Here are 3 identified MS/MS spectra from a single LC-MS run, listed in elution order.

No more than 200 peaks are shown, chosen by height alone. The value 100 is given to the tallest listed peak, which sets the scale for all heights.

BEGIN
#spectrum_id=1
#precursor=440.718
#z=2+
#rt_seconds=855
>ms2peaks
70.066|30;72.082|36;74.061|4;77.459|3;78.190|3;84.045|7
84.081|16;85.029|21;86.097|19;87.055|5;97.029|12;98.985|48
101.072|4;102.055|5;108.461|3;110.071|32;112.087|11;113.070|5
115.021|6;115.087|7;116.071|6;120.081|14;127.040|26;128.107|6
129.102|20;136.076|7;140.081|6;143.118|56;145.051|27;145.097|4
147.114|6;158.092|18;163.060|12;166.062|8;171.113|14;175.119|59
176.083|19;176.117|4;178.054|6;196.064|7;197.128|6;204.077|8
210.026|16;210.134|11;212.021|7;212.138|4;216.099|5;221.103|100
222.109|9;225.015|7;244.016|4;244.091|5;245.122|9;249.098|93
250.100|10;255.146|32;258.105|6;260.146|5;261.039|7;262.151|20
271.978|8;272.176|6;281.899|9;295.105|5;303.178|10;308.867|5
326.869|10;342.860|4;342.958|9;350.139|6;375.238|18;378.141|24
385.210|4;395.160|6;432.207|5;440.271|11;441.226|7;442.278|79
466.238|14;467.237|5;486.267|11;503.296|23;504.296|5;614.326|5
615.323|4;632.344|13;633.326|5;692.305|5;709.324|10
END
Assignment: [Gln->pyro-Glu]-QHEQLSR
P(correct): 99%
Not ruled out: n/a
Chemical formula: C36H57N13O13 | Protein's organism: Mus musculus | Residues the ladder does not order: Q1-H2
Peak annotations:
84.045  a1
86.097  imm. L/I
101.072  imm. Q
102.055  imm. E
110.071  imm. H
112.087  imm. R-NH3
158.092  y1-NH3
175.119  y1
221.103  a2
222.109  a2 M+1
245.122  y2-NH3
249.098  b2
250.100  b2 M+1
262.151  y2
350.139  a3
375.238  y3
378.141  b3
432.207  prec-NH3^2
486.267  y4-NH3
503.296  y4
504.296  y4 M+1
614.326  y5-H2O
632.344  y5

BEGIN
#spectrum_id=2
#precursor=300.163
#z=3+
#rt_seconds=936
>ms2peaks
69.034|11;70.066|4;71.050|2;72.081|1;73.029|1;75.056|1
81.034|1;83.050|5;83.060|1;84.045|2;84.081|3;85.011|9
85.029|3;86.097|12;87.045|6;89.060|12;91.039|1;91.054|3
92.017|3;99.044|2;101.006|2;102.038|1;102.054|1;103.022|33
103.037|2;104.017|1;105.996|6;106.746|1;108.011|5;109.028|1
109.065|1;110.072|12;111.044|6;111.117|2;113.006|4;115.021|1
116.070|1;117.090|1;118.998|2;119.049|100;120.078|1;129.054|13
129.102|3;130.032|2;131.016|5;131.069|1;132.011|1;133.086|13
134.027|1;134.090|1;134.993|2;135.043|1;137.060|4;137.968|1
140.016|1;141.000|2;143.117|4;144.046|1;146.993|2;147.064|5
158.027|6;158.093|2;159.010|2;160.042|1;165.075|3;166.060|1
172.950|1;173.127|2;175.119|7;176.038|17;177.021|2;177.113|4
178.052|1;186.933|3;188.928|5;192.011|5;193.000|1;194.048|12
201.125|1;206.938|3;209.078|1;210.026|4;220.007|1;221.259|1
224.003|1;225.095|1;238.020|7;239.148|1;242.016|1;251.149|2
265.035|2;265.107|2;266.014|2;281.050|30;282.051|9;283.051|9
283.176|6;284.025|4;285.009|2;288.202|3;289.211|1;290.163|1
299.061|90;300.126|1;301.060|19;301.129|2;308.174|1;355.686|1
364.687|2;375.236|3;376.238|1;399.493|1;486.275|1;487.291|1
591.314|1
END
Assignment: GIHSESLR
P(correct): 90%
Not ruled out: n/a
Chemical formula: C37H63N13O13 | Protein's organism: Mus musculus | Residues the ladder does not order: G1-I2, S4-E5
Peak annotations:
84.045  imm. E-H2O
86.097  imm. L/I
102.054  imm. E
110.072  imm. H
143.117  a2
158.093  y1-NH3
175.119  y1
288.202  y2
290.163  b3-H2O
308.174  b3
355.686  y6-H2O^2
364.687  y6^2
375.236  y3
376.238  y3 M+1
486.275  y4-H2O
591.314  y5

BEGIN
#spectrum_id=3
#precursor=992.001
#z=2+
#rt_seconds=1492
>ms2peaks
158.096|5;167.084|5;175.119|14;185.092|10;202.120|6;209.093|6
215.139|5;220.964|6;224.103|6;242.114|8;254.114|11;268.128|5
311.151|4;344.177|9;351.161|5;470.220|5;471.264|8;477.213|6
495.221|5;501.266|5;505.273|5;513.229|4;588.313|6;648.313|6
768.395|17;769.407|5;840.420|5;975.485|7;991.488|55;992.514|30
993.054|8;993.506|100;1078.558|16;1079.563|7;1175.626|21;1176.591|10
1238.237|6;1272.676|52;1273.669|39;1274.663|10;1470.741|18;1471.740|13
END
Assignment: GPSPSSPTPPPAAAPAEQAPR
P(correct): 90%
Not ruled out: n/a
Chemical formula: C86H135N25O29 | Protein's organism: Mus musculus | Residues the ladder does not order: G1-S3, P4-S6, P7-T8, P11-A14, P15-E17, Q18-P20
Peak annotations:
158.096  y1-NH3
175.119  y1
185.092  internal-PS
224.103  b3-H2O
242.114  b3
471.264  y4
495.221  b6-H2O
505.273  internal-PPPAAA
513.229  b6
588.313  y12^2
768.395  y7
1078.558  y11
1079.563  y11 M+1
1175.626  y12
1272.676  y13
1273.669  y13 M+1
1274.663  y13 M+2
1470.741  y15
1471.740  y15 M+1

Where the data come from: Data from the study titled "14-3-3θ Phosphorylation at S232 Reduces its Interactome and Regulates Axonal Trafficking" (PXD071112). Organism of origin: Mus musculus. Experimental condition: material: cerebral cortex; genotype: 14-3-3θ S232A knock-in; sex: female; time: 3 months of age; extract: anti-14-3-3θ immunoprecipitation. Digestion enzyme: trypsin. The spectra come from LTQ Orbitrap Velos, and fragmentation was by HCD.